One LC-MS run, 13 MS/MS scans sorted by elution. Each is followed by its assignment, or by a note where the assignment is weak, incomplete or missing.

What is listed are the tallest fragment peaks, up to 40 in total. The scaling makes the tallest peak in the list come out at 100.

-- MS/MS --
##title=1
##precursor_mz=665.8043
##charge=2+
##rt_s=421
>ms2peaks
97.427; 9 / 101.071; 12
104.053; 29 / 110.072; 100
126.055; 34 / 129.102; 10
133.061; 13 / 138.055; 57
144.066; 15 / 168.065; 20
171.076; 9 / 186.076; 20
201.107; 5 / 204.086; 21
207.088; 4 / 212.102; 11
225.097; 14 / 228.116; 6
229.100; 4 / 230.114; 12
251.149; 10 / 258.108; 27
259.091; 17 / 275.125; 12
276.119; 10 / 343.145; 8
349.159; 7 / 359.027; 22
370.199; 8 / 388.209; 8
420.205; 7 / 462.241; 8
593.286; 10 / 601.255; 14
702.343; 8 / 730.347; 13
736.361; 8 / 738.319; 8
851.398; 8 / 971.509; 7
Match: MPNHLHHSTQE
Confidence in the match: high, 99%
PTMs: none | Stretches of unproven order: M1-P2, H7-T9, Q10-E11
Annotated peaks:
mz,ion
101.071,imm. Q
104.053,imm. M
110.072,imm. H
201.107,a2
207.088,internal-HS-H2O
212.102,internal-PN
225.097,internal-HS
229.100,b2
230.114,internal-TQ
251.149,internal-HL
258.108,y2-H2O
259.091,y2-NH3
275.125,internal-HH
276.119,y2
343.145,b3
349.159,internal-PNH
388.209,internal-HLH
593.286,b5
601.255,y5
730.347,b6
736.361,internal-PNHLHH
738.319,y6
851.398,y7

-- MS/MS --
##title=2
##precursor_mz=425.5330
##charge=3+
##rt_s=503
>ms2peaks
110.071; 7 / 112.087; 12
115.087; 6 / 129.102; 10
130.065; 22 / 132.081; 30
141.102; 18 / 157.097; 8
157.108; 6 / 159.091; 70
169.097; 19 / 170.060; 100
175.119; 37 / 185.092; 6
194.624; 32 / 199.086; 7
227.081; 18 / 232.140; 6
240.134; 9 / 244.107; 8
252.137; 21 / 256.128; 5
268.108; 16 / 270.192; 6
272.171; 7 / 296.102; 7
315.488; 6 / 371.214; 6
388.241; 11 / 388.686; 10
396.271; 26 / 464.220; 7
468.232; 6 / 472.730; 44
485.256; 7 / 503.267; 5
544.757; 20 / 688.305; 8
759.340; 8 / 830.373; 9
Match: WGSPAASDDGRR
Confidence in the match: high, 99%
PTMs: none | Stretches of unproven order: P4-A5, A6-D8, G10-R11
Annotated peaks:
mz,ion
112.087,imm. R-NH3
141.102,internal-PA-CO
157.097,internal-SP-CO
157.108,y1-H2O
159.091,imm. W
169.097,internal-PA
175.119,y1
185.092,internal-SP
194.624,y3²⁺
240.134,internal-PAA
244.107,b2
252.137,y4²⁺
256.128,internal-SPA
315.488,y9³⁺
371.214,y3-NH3
388.241,y3
388.686,y7²⁺
464.220,y9-NH3²⁺
472.730,y9²⁺
485.256,y4-H2O
503.267,y4
544.757,y11²⁺
688.305,y6-NH3
759.340,y7-NH3
830.373,y8-NH3

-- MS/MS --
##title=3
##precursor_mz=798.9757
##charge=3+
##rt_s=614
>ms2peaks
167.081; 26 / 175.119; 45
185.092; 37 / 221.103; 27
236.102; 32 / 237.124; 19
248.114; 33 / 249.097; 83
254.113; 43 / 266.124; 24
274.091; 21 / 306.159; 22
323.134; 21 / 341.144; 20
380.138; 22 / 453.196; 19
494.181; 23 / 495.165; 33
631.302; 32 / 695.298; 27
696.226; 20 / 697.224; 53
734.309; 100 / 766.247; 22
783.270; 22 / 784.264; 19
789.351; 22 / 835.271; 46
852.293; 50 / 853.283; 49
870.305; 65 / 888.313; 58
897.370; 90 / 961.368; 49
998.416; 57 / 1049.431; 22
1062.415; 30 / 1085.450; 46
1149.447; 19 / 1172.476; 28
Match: QHMDSDSSPSSSSTYCNQM(ox)MR
Confidence in the match: medium, 75%
Alternatives: QHMDSDSSPSSSSTYCNQMM(ox)R [very low, 15%]
Annotated peaks, assuming the first:
mz,ion
167.081,internal-SP-H2O
175.119,y1
185.092,internal-SP
248.114,b2-H2O
249.097,b2-NH3
266.124,b2
306.159,y2
380.138,b3-NH3
453.196,y3
494.181,b4-H2O
495.165,b4-NH3
695.298,y5
697.224,b6-NH3
734.309,y6-CH4SO
783.270,b7-H2O
870.305,b8-H2O
888.313,b8
897.370,y7-CH4SO
961.368,y7
998.416,y8-CH4SO
1062.415,y8
1085.450,y9-CH4SO
1149.447,y9
1172.476,y10-CH4SO

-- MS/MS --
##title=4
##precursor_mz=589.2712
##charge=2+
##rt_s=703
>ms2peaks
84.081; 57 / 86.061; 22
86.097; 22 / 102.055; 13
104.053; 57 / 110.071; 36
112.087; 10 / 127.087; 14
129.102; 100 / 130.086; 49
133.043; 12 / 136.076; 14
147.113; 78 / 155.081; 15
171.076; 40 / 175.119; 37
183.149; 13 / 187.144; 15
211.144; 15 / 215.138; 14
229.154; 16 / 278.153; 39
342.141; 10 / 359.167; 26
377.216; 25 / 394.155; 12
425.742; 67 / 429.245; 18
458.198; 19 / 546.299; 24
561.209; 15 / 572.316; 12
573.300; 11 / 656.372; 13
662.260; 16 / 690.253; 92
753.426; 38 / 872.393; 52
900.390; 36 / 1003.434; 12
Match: ARDDCEPLMK
Confidence in the match: high, 99%
PTMs: none | Stretches of unproven order: A1-D4
Annotated peaks:
mz,ion
84.081,imm. K-NH3
86.097,imm. L/I
102.055,imm. E
104.053,imm. M
112.087,imm. R-NH3
129.102,y1-H2O
130.086,y1-NH3
147.113,y1
278.153,y2
394.155,b7²⁺
458.198,b4
561.209,b5
662.260,a6
690.253,b6
872.393,a8
900.390,b8

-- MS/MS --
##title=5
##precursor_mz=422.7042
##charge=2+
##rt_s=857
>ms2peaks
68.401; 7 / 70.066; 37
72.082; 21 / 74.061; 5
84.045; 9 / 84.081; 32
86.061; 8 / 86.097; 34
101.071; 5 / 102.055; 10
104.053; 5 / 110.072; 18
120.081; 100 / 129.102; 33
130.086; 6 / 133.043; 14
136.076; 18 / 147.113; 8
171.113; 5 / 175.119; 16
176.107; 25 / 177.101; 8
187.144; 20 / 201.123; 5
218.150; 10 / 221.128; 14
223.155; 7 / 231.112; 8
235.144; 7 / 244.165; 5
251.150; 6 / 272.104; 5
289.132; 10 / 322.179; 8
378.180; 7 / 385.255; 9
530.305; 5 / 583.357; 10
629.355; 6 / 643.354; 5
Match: FTAFC(cam)KA
Confidence in the match: very low, 25%
Alternatives: something unlisted [medium, 75%]
Annotated peaks:
mz,ion
74.061,imm. T
84.081,imm. K-NH3
120.081,imm. F
133.043,imm. C(cam)
201.123,y2-NH3
218.150,y2
221.128,a2
231.112,b2-H2O
378.180,y3

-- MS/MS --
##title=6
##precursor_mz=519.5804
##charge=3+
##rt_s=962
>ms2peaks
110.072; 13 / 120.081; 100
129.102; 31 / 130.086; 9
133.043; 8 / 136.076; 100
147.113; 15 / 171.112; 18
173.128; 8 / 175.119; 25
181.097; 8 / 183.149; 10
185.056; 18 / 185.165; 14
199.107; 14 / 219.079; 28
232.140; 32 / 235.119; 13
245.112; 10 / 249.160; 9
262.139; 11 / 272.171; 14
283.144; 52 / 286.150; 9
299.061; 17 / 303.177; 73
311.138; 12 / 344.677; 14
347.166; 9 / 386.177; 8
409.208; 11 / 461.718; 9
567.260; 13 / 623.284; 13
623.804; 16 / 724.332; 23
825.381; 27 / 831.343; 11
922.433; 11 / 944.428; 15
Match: FYIVAC(cam)DNRDQR
Confidence in the match: fairly high, 85%
Alternatives: something unlisted [very low, 15%]
PTMs: carbamidomethylation on C6 | Stretches of unproven order: F1-Y2, V4-D7, N8-D10
Annotated peaks:
mz,ion
120.081,imm. F
133.043,imm. C(cam)
136.076,imm. Y
171.112,internal-VA
175.119,y1
283.144,a2
286.150,y2-NH3
303.177,y2
311.138,b2
344.677,y5²⁺
386.177,internal-DNR
567.260,y9²⁺
623.804,y10²⁺

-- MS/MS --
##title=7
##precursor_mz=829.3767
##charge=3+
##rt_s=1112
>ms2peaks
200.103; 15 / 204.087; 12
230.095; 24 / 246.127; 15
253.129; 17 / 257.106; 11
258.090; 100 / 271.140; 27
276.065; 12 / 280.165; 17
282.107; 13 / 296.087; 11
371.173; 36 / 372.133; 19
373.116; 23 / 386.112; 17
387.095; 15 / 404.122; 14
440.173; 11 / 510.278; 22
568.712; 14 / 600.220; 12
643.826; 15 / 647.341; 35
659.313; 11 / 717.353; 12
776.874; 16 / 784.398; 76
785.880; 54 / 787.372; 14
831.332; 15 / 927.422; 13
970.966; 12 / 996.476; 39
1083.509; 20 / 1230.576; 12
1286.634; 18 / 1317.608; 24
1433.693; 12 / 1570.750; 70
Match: AAQC(cam)DPC(cam)IPGVSFSPDHHTRPH
Confidence in the match: high, 99%
PTMs: carbamidomethylation on C4 and carbamidomethylation on C7 | Stretches of unproven order: A1-Q3, C4-D5, P6-I8, P9-V11, P15-D16, T19-R20, P21-H22
Annotated peaks:
mz,ion
200.103,internal-AQ
230.095,internal-PC(cam)-CO
253.129,y2
258.090,internal-PC(cam)
271.140,b3
276.065,internal-C(cam)D
371.173,internal-PC(cam)I
373.116,internal-C(cam)DP
404.122,internal-QC(cam)D
510.278,y4
647.341,y5
659.313,y11²⁺
776.874,y14-H2O²⁺
784.398,y6
785.880,y14²⁺
970.966,y17²⁺
996.476,y8
1083.509,y9
1230.576,y10
1317.608,y11
1570.750,y14

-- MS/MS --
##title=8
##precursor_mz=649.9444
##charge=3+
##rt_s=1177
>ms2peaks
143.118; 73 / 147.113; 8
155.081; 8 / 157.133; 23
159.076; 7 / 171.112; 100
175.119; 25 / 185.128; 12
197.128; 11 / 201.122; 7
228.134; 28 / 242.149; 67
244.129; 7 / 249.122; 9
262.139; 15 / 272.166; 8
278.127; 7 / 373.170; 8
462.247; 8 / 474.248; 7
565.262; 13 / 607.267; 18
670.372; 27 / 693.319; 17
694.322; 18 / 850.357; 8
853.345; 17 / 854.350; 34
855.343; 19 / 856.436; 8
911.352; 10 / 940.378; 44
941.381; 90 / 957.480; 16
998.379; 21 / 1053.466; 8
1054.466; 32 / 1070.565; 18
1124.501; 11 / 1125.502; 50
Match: ASGLGDHCEDINECLEDK
Confidence in the match: fairly high, 90%
PTMs: none | Stretches of unproven order: A1-S2, G3-I11, N12-E16
Annotated peaks:
mz,ion
147.113,y1
159.076,b2
244.129,y2-H2O
262.139,y2
373.170,y3-H2O
850.357,y7

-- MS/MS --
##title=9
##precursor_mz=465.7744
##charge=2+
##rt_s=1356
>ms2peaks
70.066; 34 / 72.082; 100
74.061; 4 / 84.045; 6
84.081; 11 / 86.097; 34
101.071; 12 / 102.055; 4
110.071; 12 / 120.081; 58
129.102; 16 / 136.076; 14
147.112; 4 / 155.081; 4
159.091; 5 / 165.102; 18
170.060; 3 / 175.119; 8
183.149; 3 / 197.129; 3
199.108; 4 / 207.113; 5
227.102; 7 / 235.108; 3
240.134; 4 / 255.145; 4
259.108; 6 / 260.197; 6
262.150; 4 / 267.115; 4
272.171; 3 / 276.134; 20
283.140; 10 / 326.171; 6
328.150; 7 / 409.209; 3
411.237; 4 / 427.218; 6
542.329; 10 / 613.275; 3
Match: FQLPGQKL
Confidence in the match: very low, 35%
Alternatives: something unlisted [medium, 65%]
Annotated peaks:
mz,ion
70.066,imm. P
84.045,imm. Q-NH3
84.081,imm. K-NH3
86.097,imm. L/I
101.071,imm. Q
120.081,imm. F
259.108,b2-NH3
260.197,y2
276.134,b2
283.140,internal-PGQ
411.237,internal-PGQK
542.329,y5

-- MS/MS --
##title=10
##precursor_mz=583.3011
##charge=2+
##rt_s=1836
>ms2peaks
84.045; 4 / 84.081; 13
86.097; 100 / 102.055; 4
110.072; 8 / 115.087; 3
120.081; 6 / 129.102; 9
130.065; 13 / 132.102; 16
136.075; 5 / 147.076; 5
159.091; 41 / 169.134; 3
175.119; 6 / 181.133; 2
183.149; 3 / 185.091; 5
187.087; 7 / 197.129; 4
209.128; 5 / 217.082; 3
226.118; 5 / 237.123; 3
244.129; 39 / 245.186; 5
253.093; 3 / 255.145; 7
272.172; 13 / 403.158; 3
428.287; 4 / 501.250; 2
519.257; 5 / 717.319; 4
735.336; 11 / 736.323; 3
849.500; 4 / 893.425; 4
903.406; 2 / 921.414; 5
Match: KTCSVSEWII
Confidence in the match: medium, 80%
Alternatives: something unlisted [very low, 20%]
Annotated peaks:
mz,ion
84.045,imm. E-H2O
84.081,imm. K-NH3
86.097,imm. L/I
102.055,imm. E
132.102,y1
159.091,imm. W
217.082,internal-SE
245.186,y2
403.158,internal-SEW
501.250,b5-H2O
519.257,b5
717.319,b7-H2O
735.336,b7
903.406,b8-H2O
921.414,b8

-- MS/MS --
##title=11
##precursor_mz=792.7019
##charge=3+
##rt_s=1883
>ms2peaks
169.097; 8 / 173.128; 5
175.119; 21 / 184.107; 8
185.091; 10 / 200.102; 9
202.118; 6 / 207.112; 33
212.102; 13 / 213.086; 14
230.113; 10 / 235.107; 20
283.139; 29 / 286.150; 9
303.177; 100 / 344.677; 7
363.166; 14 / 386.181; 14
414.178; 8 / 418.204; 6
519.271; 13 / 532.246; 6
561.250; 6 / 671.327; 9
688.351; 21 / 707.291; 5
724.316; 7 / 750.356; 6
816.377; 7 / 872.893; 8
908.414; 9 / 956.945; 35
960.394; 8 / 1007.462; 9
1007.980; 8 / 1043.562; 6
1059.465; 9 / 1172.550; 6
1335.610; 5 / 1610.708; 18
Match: YAQTPANMFYIVACDNRDQR
Confidence in the match: high, 99%
PTMs: none | Stretches of unproven order: Y1-A2, N7-M8, F9-D15, N16-R17
Annotated peaks:
mz,ion
169.097,internal-PA
175.119,y1
200.102,internal-AQ
202.118,internal-QT-CO
207.112,a2
212.102,internal-QT-H2O
230.113,internal-QT
235.107,b2
283.139,internal-PAN
286.150,y2-NH3
303.177,y2
344.677,y5²⁺
363.166,b3
414.178,internal-PANM
418.204,y3
561.250,internal-PANMF
671.327,y5-NH3
688.351,y5
750.356,y12²⁺
872.893,y14²⁺
908.414,y15²⁺
956.945,y16²⁺
960.394,y8-NH3
1007.462,y17²⁺
1059.465,y9-NH3
1172.550,y10-NH3
1335.610,y11-NH3

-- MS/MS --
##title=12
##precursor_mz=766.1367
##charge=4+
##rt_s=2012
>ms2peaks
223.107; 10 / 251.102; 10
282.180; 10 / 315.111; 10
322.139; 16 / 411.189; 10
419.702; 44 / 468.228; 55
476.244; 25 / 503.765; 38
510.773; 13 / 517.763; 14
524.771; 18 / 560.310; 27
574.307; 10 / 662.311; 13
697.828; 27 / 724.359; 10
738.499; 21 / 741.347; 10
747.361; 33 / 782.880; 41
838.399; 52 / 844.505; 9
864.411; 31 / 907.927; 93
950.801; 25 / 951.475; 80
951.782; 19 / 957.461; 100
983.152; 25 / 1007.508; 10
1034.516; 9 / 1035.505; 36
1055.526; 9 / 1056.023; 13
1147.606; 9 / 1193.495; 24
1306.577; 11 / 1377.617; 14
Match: LPGC(cam)PRGVNPVVSYAVALSC(cam)QC(cam)ALC(cam)RR selected as M+1
Confidence in the match: fairly high, 90%
PTMs: carbamidomethylation on C4, carbamidomethylation on C20, carbamidomethylation on C22 and carbamidomethylation on C25 | Stretches of unproven order: G3-N9, L18-R27
Annotated peaks:
mz,ion
223.107,internal-SY-CO
251.102,internal-SY
315.111,internal-PGC(cam)
322.139,internal-SYA
476.244,b9²⁺
524.771,b10²⁺
574.307,b11²⁺
662.311,y10²⁺
697.828,y11²⁺
747.361,y12²⁺
782.880,y13²⁺
864.411,y14²⁺
907.927,y15²⁺
950.801,y25³⁺
951.475,b9
957.461,y16²⁺
983.152,y26³⁺
1055.526,y18²⁺
1056.023,y18²⁺ iso1
1147.606,b11
1193.495,y9-NH3
1306.577,y10-NH3
1377.617,y11-NH3

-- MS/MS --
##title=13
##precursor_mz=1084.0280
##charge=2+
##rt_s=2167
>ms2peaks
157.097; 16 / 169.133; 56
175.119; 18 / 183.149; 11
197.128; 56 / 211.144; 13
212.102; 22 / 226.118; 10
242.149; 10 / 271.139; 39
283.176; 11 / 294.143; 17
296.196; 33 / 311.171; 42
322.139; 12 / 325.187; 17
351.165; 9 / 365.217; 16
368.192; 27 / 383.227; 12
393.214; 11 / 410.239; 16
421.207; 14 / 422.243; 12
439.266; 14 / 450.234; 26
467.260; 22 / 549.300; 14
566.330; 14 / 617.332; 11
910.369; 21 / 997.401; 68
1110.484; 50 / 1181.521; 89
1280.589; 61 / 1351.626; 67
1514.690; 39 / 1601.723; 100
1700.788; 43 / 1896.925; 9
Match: not identified

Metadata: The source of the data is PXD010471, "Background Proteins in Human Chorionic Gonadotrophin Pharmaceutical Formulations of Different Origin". Organism: Homo sapiens. Cleaved with trypsin. The spectra come from Q Exactive, and fragmentation was by HCD.